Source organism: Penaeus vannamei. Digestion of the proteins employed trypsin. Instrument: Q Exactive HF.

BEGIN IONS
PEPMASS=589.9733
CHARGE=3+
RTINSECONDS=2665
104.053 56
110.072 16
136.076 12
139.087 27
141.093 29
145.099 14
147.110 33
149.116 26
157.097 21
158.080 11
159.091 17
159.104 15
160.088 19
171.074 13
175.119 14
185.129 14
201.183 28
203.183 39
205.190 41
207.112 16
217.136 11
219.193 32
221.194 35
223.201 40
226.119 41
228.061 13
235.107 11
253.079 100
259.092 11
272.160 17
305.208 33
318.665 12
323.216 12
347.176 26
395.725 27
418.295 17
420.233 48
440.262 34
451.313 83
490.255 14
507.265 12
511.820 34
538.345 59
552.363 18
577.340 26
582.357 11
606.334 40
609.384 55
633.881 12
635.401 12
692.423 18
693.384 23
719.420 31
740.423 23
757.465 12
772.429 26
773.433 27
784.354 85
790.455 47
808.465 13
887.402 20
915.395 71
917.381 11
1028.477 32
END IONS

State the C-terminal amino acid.
Lysine, written K.

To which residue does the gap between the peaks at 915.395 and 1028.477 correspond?
The gap comes to 113.082. The residue that fits is leucine or isoleucine (L/I), residue mass 113.084.

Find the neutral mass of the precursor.
Taking the proton mass 1.00728 off the m/z and then multiplying by 3 gives 1766.898 Da.

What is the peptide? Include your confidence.
[iTRAQ8plex]-DFC[Carbamidomethyl]GMLMASK[iTRAQ8plex], probability 0.99

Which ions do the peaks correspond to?
- Imm-M, 104.05
- tag ion, 305.21
- b1+, 420.23
- y1+, 451.31
- y2+, 538.35
- y3+, 609.38
- y4+, 740.42
- b4+, 784.35
- a5+, 887.40
- b5+, 915.40
- b6+, 1028.48

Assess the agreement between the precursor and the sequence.
m/z calculated: 589.9732. Resulting error: +0.1 ppm.

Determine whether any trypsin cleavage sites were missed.
It has none.

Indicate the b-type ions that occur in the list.
b1, b4, b5 and b6.